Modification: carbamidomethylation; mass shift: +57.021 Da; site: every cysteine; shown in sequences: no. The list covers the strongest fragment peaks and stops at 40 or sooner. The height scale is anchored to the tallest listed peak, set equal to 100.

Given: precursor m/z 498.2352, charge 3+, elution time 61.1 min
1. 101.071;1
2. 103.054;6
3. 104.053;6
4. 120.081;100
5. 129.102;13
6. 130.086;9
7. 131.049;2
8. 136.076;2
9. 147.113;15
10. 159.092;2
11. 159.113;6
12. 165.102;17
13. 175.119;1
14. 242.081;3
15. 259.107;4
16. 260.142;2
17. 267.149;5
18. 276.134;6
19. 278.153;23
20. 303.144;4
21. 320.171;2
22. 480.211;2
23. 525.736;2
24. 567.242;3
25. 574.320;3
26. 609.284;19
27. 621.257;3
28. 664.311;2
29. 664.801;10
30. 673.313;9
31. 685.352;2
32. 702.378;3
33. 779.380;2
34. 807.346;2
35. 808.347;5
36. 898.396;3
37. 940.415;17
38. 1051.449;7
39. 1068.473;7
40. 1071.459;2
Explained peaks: 147.113 (y1), 278.153 (y2), 480.211 (y4), 567.242 (y5), 898.396 (y8), 609.284 (y10^2+), 673.313 (y11^2+), 276.134 (b2), 779.380 (b6), 129.102 (y1-H2O), 130.086 (y1-NH3), 260.142 (y2-H2O), 664.311 (y11-H2O^2+), 259.107 (b2-NH3), 320.171 (internal-YR), 101.071 (imm(Q)), 104.053 (imm(M)), 120.081 (imm(F)), 136.076 (imm(Y))
Peptide: FQYRPSFSSDMK [0.99]
Modified residues: none
Chemical formula: C67H97N17O20S
Bonds covered: 8 of 11
Protein: Liver carboxylesterase 1 (CES1, P23141)
Protein positions: 449-460
Neutral mass: 1491.684 Da

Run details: This one is from Homo sapiens. Experimental condition: method: Q Exactive, LC-MS/MS. Fragmented using HCD.